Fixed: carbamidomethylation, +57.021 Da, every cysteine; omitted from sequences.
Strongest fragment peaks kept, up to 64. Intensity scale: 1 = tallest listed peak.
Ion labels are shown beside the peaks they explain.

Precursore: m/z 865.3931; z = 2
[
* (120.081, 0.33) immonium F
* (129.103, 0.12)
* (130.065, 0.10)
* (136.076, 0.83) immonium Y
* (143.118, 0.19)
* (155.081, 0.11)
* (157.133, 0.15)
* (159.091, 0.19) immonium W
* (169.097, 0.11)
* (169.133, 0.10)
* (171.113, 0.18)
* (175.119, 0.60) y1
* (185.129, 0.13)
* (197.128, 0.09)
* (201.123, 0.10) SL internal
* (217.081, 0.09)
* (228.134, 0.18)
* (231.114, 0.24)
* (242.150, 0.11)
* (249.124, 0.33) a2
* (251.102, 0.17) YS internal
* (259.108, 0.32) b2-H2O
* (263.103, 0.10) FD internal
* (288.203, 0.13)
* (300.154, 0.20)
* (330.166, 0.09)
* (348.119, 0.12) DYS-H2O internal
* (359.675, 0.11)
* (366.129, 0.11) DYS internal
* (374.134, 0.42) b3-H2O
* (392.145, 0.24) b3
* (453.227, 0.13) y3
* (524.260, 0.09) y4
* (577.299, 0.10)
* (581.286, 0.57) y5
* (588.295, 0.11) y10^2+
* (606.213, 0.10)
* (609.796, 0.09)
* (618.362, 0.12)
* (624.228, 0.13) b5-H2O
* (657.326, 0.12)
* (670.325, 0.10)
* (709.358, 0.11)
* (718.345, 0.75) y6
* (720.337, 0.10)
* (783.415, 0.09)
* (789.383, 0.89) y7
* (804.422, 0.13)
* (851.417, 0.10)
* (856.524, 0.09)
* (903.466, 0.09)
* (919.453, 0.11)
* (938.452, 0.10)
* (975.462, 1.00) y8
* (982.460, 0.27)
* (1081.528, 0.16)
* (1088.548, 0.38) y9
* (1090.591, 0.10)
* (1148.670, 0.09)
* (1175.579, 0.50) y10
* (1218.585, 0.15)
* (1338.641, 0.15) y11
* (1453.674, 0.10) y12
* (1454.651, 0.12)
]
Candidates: {"EFDYSLWAHGAFMR": 0.99}
Modified residues: none; Calculated mass: 1728.7719 Da; Mass error: -0.1 ppm; Bonds covered: 11 of 13; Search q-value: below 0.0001; Taxon: Frankia alni; Order not fixed by the main ion series: E1-F2, F12-M13

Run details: The sample was prepared from Frankia alni ACN14a. Sample conditions: strain: ACN14a. The peptides come from proteins digested with trypsin. Tandem mass spectra were obtained on Q Exactive.